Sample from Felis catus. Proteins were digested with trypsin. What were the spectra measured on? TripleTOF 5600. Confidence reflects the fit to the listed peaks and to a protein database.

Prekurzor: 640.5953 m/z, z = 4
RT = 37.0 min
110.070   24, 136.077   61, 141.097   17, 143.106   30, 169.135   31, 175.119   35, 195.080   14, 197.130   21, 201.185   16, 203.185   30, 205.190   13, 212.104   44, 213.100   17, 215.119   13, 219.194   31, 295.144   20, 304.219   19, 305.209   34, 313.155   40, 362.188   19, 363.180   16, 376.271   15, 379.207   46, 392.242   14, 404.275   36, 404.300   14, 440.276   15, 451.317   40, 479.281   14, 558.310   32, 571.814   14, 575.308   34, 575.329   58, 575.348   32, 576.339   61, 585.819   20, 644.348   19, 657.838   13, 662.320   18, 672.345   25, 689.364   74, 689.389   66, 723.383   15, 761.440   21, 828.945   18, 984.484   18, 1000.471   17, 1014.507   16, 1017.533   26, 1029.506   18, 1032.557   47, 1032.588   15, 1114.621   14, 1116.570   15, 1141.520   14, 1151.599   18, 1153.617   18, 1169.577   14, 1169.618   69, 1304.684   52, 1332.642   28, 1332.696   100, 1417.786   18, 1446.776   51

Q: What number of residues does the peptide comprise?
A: It has 19 residues.

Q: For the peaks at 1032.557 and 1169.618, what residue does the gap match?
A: Spacing 137.061 -> histidine (H), residue mass 137.059.

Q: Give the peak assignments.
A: y1 = 175.119, y3 = 379.207, y5 = 575.329, y6 = 689.364, y9 = 1017.533, y10 = 1114.621, b1 = 404.275, b4 = 761.440, b6 = 1032.557, b7 = 1169.618, b8 = 1332.696, b9++ = 723.383, b11++ = 828.945, y3-NH3 = 362.188, y5-NH3 = 558.310, y6-NH3 = 672.345, b7-H2O = 1151.599, b8-H2O++ = 657.838, a8 = 1304.684, int(PV-CO) = 169.135, int(PV) = 197.130, int(PN) = 212.104, H immonium = 110.070, Y immonium = 136.077

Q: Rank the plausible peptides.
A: [iTRAQ8plex]-VIEDRDHYIPNTLNPVFGR (firm)